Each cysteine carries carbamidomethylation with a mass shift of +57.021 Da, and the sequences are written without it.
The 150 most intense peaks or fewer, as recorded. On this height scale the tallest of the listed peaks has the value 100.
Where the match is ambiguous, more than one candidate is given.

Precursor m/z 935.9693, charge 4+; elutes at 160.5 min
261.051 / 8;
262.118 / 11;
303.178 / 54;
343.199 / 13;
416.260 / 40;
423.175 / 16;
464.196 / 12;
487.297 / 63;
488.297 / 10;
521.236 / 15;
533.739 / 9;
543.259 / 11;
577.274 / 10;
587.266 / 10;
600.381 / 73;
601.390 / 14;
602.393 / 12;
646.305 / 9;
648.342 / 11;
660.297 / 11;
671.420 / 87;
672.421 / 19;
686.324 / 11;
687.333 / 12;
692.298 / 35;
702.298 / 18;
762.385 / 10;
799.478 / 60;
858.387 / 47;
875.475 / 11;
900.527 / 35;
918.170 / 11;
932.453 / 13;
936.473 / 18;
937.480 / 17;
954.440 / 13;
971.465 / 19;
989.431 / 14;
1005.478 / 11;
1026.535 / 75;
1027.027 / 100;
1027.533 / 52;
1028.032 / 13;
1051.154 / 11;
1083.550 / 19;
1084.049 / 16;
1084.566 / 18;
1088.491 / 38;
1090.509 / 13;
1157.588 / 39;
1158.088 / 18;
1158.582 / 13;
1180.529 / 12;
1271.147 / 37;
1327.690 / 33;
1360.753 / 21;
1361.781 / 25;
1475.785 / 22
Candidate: MVPIMNMDGVLGGLFNPGDGHIDPYSLTQALAIGAR, probability 0.90
PTMs: none | Molecular formula: C165H262N44O49S3 | Monoisotopic mass: 3739.8524 Da | Mass error: -1.2 ppm | Backbone bonds with an ion: 13 of 35 | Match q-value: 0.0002 | Measured neutral mass: 3739.848 Da
Matched peaks:
671.420,y7+
1026.535,y20++
600.381,y6+
487.297,y5+
799.478,y8+
303.178,y3+
416.260,y4+
1088.491,b10+
900.527,y9+
1475.785,y14+
1360.753,y13+
672.421,y7+ isotope
1083.550,y21++
702.298,internal PIMNMD
1084.049,y21++ isotope
989.431,b9+
601.390,y6+ isotope
343.199,internal LTQ
262.118,internal FN
587.266,internal PIMNM
488.297,y5+ isotope
577.274,internal PGDGHI

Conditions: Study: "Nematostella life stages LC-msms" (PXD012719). This one is from Nematostella vectensis. The peptides result from digestion with trypsin. Acquisition details: instrument Q Exactive, fragmentation HCD.